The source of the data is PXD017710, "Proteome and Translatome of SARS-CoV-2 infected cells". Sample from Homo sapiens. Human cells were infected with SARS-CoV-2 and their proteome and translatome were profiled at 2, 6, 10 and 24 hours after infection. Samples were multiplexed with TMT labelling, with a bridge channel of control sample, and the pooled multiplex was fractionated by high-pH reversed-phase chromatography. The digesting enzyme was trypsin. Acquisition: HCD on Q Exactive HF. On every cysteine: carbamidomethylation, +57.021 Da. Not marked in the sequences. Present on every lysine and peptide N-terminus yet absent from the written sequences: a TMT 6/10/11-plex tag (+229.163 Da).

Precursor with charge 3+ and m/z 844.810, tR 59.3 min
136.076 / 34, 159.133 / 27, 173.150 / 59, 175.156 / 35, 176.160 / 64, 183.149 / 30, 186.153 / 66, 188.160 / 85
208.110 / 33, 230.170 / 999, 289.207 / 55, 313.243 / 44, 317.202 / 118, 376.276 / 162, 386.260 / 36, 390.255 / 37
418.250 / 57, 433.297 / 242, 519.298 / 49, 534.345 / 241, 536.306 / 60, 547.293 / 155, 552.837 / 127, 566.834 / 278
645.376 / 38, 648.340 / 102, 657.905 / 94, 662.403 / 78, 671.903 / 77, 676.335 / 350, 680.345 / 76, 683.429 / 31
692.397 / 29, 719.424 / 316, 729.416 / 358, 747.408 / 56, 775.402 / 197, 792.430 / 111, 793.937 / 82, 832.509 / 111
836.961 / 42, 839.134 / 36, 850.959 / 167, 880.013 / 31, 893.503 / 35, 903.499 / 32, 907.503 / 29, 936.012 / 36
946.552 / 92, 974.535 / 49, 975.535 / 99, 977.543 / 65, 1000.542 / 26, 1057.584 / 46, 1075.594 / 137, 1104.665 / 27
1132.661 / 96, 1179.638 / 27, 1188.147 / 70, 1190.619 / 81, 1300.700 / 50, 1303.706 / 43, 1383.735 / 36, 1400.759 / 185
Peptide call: STEEVKPIDENLGQTGK (confident)
Mods: only the fixed ones
Molecular formula: C101[13C]12H189N24[15N]3O37
Matched intensity: 77%
Bond coverage: 16 of 16
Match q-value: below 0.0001
Protein match: Acyl-CoA-binding domain-containing protein 5 (ACBD5, Q5T8D3)
Protein's organism: Homo sapiens
Order not fixed by the main ion series: none
Ion assignments: 376.276: y1, 433.297: y2, 534.345: y3, 662.403: y4, 719.424: y5, 832.509: y6, 946.552: y7, 1075.594: y8, 1190.619: y9, 1303.706: y10, 1400.759: y11, 317.202: b1, 418.250: b2, 547.293: b3, 676.335: b4, 775.402: b5, 1132.661: b6, 566.834: b6(2+), 671.903: b8(2+), 729.416: b9(2+), 793.937: b10(2+), 850.959: b11(2+), 907.503: b12(2+), 936.012: b13(2+), 645.376: y4-NH3, 1057.584: y8-H2O, 1383.735: y11-NH3, 289.207: a1, 390.255: a2, 519.298: a3, 648.340: a4, 747.408: a5, 1104.665: a6, 839.134: p-NH3(3+), 683.429: EVKP internal, 230.170: whole tag